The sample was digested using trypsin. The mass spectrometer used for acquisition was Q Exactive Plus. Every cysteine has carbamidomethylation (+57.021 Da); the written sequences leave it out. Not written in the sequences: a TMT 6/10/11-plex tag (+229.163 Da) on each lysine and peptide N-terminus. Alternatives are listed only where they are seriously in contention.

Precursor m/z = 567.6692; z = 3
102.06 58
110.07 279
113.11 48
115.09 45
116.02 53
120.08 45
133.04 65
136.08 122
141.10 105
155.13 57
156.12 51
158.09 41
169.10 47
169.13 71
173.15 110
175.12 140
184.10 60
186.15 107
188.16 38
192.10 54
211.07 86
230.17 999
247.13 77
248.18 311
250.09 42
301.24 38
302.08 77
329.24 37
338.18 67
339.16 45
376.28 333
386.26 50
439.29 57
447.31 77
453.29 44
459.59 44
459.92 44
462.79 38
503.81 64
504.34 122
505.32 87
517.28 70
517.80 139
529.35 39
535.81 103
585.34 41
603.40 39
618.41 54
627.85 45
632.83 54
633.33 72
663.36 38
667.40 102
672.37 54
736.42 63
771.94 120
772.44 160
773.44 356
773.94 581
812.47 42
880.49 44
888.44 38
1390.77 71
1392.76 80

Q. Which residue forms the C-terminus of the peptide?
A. It is lysine (K).

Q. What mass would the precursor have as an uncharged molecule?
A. A neutral mass of 1699.986 Da follows from (m/z − 1.00728) × 3.

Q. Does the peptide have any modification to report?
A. Negative.

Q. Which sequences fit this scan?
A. GNKFEYGAK, 0.99

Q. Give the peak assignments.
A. y1 +K at 376.28; y2 +A at 447.31; y3 +G at 504.34; y4 +Y at 667.40; b4++ at 453.29; b5++ +E at 517.80; b7++ +YG at 627.85; b8++ +A at 663.36; imm. E at 102.06; imm. F at 120.08; imm. Y at 136.08; intact tag at 230.17

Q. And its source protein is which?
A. Complement factor H (CFH, A0A8C0S2A6), residues 101 to 109.